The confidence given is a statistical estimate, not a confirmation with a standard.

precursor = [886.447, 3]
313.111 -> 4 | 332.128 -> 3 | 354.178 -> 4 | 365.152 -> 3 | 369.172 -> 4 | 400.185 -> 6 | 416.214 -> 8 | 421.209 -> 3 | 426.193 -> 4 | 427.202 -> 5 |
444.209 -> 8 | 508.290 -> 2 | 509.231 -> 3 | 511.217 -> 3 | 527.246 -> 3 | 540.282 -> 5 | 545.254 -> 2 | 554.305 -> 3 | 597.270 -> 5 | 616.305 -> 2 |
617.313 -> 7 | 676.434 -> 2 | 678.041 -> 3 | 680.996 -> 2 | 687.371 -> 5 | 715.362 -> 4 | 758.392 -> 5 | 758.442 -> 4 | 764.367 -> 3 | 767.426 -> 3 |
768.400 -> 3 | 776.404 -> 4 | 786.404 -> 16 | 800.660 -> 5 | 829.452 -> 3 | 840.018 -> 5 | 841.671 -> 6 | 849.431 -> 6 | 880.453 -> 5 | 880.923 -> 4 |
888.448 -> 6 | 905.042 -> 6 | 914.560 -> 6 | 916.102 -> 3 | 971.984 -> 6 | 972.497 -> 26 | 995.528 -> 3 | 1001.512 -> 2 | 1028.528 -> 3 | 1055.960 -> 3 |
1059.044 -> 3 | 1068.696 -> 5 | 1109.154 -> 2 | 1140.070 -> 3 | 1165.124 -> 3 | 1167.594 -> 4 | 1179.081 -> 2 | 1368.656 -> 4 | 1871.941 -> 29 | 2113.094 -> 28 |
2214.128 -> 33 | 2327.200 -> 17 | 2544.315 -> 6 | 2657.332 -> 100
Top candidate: GGN[Deamidated]TLTGLALNYIFENSFKPEAGSR
Estimated confidence: 0.85
Close rivals: something unlisted, probability 0.15
Calculated mass: 2656.3133 Da
Matched intensity: 60%
Protein match: Collagen alpha-1(XIV) chain (COL14A1, Q05707)
Protein positions: 232-256
Taxon: Homo sapiens
Observed mass: 2656.319 Da
Stretches of unproven order: G1-T4, L10-I13, F14-K19, P20-R25
Interpreted peaks: 313.111 (b4-H2O); 416.214 (a5); 426.193 (b5-H2O); 444.209 (b5); 527.246 (b6-H2O); 545.254 (b6); 616.305 (y6); 687.371 (a8); 715.362 (b8); 768.400 (b9-H2O); 786.404 (b9); 880.453 (parent-H2O+++); 971.984 (y17++); 995.528 (b11-H2O); 1028.528 (y18++); 1368.656 (y12); 1871.941 (y16); 2113.094 (y19); 2214.128 (y20); 2327.200 (y21); 2657.332 (parent)

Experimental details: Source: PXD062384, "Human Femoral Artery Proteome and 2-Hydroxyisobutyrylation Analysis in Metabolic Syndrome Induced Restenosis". Organism(s): Homo sapiens. enzyme=trypsin. The instrument in this experiment was timsTOF Pro. Charge deconvolution was applied to those fragments whose charge was readable.